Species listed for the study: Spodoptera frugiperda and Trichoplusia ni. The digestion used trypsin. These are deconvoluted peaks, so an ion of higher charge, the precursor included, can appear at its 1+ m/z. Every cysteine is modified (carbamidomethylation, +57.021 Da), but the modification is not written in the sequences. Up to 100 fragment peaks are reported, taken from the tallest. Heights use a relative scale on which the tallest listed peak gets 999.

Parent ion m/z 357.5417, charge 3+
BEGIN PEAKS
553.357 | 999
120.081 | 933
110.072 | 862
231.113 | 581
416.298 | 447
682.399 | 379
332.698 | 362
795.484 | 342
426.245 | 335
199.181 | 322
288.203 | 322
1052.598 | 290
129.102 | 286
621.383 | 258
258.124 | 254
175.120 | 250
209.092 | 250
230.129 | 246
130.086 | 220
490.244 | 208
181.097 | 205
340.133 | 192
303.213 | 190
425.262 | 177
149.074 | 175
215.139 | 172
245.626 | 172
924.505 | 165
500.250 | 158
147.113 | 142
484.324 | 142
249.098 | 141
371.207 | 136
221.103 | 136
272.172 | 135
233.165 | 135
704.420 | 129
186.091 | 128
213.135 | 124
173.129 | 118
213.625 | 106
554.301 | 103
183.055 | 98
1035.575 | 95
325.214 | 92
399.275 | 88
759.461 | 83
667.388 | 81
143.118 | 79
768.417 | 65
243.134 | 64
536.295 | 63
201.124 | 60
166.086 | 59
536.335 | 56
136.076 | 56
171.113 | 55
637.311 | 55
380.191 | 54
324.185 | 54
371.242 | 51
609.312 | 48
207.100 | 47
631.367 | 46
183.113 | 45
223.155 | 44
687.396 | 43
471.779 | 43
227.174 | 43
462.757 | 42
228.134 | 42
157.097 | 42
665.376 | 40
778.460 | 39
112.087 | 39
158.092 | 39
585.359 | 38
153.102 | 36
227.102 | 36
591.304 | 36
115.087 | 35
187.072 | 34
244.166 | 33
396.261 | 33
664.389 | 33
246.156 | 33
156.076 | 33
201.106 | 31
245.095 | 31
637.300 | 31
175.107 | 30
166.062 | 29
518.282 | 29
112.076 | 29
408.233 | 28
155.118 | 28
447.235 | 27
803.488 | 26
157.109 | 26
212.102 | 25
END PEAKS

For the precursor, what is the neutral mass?
A neutral mass of 1069.603 Da follows from (m/z − 1.00728) × 3.

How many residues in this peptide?
Peptide length = 8 residues.

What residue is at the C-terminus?
Lysine [K].

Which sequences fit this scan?
QFLEHLRK
Probability: 99%

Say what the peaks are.
147.11 [y1], 303.21 [y2], 416.30 [y3], 553.36 [y4], 682.40 [y5], 795.48 [y6], 471.78 [y7++], 924.51 [b7], 462.76 [b7++], 129.10 [y1-H2O], 130.09 [y1-NH3], 399.28 [y3-NH3], 536.34 [y4-NH3], 664.39 [y5-H2O], 665.38 [y5-NH3], 332.70 [y5-H2O++], 778.46 [y6-NH3], 258.12 [b2-H2O], 371.21 [b3-H2O], 500.25 [b4-H2O], 637.31 [b5-H2O], 215.14 [int(LE-CO)], 243.13 [int(LE)], 380.19 [int(LEH)], 536.30 [int(EHLR)], 110.07 [Imm-H], 112.09 [Imm-R-NH3], 120.08 [Imm-F]

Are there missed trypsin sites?
n = 1; after R7.

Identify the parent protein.
6-phosphogluconate dehydrogenase, decarboxylating (LOC118264560, A0A9R0CXX4, Spodoptera frugiperda), residues 318 to 325 (other genes whose proteins hold it: 2).

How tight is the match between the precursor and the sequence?
Computed m/z 357.5417, giving 0.0 ppm error.